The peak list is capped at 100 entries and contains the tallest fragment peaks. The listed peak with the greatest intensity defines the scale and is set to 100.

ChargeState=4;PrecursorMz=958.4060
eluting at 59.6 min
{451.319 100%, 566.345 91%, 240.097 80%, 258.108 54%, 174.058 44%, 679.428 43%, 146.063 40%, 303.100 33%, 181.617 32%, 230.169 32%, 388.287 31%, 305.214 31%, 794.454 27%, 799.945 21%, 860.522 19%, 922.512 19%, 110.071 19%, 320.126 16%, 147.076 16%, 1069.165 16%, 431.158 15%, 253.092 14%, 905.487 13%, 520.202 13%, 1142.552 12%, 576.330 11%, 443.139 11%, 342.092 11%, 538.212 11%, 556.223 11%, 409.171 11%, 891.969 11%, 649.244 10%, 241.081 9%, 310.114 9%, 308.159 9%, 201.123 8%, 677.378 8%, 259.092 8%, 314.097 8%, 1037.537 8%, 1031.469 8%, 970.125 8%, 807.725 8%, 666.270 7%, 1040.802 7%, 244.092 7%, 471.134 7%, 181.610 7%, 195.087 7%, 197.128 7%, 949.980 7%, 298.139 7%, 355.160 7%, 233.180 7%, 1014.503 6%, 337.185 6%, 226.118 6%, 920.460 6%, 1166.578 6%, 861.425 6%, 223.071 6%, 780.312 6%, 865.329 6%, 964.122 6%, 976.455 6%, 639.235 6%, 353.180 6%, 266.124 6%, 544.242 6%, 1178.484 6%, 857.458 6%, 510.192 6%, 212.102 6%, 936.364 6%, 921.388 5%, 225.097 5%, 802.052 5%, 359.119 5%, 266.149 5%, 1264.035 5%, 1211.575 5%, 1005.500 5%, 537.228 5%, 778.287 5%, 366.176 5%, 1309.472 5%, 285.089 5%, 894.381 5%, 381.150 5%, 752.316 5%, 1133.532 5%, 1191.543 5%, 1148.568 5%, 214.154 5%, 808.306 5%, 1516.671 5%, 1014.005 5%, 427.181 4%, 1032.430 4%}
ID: [Acetyl]-MEQLS[Phospho]DEEIDHGAEEDS[Phospho]DK[TMTpro]EDQDLDK[TMTpro] - firm, 99%
Modifications: acetylation on the N-terminus, phosphorylation on S5, phosphorylation on S17, a TMTpro tag on K19 and a TMTpro tag on K26; Theoretical neutral mass: 3829.5935 Da; Error: +0.4 ppm; Matched intensity: 60%; Bonds covered: 14 of 25; Protein: Ras-associated and pleckstrin homology domains-containing protein 1 (RAPH1, Q70E73); Protein positions: 1-26; Species: Homo sapiens; Order taken from the database: S5-H11, G12-S17
Fragment matches:
| m/z | ion |
|---|---|
| 451.319 | y1 |
| 566.345 | y2 |
| 679.428 | y3 |
| 794.454 | y4 |
| 922.512 | y5 |
| 1037.537 | y6 |
| 1166.578 | y7 |
| 799.945 | y8 2+ |
| 857.458 | y9 2+ |
| 1191.543 | y15 2+ |
| 174.058 | b1 |
| 303.100 | b2 |
| 431.158 | b3 |
| 544.242 | b4 |
| 905.487 | y5-NH3 |
| 1148.568 | y7-H2O |
| 891.969 | y10-H3PO4 2+ |
| 1014.005 | y12-H3PO4 2+ |
| 1142.552 | y15-H3PO4 2+ |
| 285.089 | b2-H2O |
| 146.063 | a1 |
| 195.087 | int(HG) |
| 225.097 | int(DH-CO) |
| 240.097 | int(EQ-H2O) |
| 241.081 | int(EE-H2O) |
| 244.092 | int(DQ) |
| 253.092 | int(DH) |
| 258.108 | int(EQ) |
| 259.092 | int(EE) |
| 266.124 | int(HGA) |
| 310.114 | int(DHG) |
| 359.119 | int(DQD) |
| 366.176 | int(IDH) |
| 381.150 | int(DHGA) |
| 677.378 | int(DK[TMTpro]E) |
| 110.071 | imm(H) |
| 305.214 | whole tag |
| 1014.503 | y12-H3PO4 2+ M+1 |

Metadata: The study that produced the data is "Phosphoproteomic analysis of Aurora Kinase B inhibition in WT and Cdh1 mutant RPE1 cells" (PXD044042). The material is from Homo sapiens. For digestion, trypsin was used. The fragmentation method was HCD, and the measurements were made on Orbitrap Eclipse.